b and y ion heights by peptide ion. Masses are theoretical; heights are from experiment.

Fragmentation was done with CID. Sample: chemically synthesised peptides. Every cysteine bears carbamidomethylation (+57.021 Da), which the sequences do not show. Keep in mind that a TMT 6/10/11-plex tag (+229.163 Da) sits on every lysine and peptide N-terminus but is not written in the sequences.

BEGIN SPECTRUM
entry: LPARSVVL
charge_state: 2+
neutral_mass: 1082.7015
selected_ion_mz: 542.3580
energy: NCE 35
m/z | Relative [%] | Ion
---: | ---: | ---:
741.462 | 100 | y7
343.254 | 46 | b1
476.811 | 33 | b7++
427.276 | 16 | b6++
334.226 | 11 | b4++
231.170 | 8 | y2
377.742 | 8 | b5++
511.344 | 6 | b3
853.546 | 4 | b6
952.614 | 2 | b7
440.307 | 1 | b2
644.409 | 1 | y6
END SPECTRUM

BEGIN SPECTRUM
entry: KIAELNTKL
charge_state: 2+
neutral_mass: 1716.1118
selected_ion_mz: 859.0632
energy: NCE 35
m/z | Relative [%] | Ion
---: | ---: | ---:
793.516 | 100 | b8++
587.428 | 49 | b1
1130.698 | 46 | y8
771.549 | 42 | b3
1017.614 | 37 | y7
900.592 | 35 | b4
817.534 | 34 | y5
700.512 | 25 | b2
704.450 | 16 | y4
946.577 | 14 | y6
1127.719 | 14 | b6
1013.676 | 12 | b5
489.360 | 11 | y2
590.407 | 11 | y3
1228.767 | 8 | b7
564.363 | 2 | b6++
614.887 | 2 | b7++
450.800 | 1 | b4++
END SPECTRUM

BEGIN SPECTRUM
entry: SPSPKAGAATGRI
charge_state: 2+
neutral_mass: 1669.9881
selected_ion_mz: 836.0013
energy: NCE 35
m/z | Relative [%] | Ion
---: | ---: | ---:
677.904 | 100 | y12++
770.454 | 76 | b12++
1354.800 | 62 | y12
317.202 | 22 | b1
585.861 | 22 | y10++
1170.716 | 20 | y10
716.405 | 11 | y8
501.287 | 8 | b3
613.369 | 8 | b9++
645.368 | 8 | y7
955.598 | 8 | b5
1154.693 | 7 | b8
663.893 | 6 | b10++
692.403 | 6 | b11++
1026.635 | 6 | b6
577.850 | 5 | b8++
1257.748 | 5 | y11
517.309 | 4 | y5
629.377 | 4 | y11++
1083.656 | 4 | b7
1225.730 | 4 | b9
446.272 | 3 | y4
542.332 | 3 | b7++
1383.800 | 3 | b11
345.224 | 2 | y3
588.346 | 2 | y6
1073.663 | 2 | y9
1326.778 | 2 | b10
513.821 | 1 | b6++
598.340 | 1 | b4
END SPECTRUM